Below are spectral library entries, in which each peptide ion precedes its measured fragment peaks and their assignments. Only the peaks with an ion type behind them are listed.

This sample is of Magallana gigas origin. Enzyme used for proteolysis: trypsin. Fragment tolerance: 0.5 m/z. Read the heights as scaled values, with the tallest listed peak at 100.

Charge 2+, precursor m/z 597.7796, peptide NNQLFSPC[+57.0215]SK
578.28:100% (y5)
725.35:97% (y6)
491.08:74% (y4)
838.44:51% (y7)
470.27:50% (b4)
357.23:30% (b3)
617.36:27% (b5)
966.51:26% (y8)
453.31:23% (b4-NH3)
726.31:23% (y6+i)
Reliability: very high

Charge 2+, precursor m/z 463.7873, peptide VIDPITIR
714.43:100% (y6)
715.45:35% (y6+i)
599.39:34% (y5)
213.16:26% (b2)
185.13:22% (a2)
328.27:20% (b3)
357.85:10% (y6^2)
600.35:10% (y5+i)
581.49:7% (y5-H2O)
454.67:6% (precursor-H2O^2)
639.40:2% (b6)
Reliability: very high

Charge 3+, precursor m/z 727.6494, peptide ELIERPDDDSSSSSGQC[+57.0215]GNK
663.38:100% (y6)
750.43:57% (y7)
970.04:50% (y18^2)
837.39:38% (y8)
751.47:30% (y7+i)
707.49:29% (b13-H2O^2)
576.88:25% (b10-H2O^2)
664.38:24% (y6+i)
641.34:22% (b5)
852.67:21% (b16^2)
478.31:19% (y4)
913.69:17% (y17^2)
924.44:17% (y9)
838.44:15% (y8+i)
646.38:15% (y6-NH3)
606.33:15% (y5)
673.11:14% (b12^2)
1152.53:13% (b10-H2O)
Reliability: very high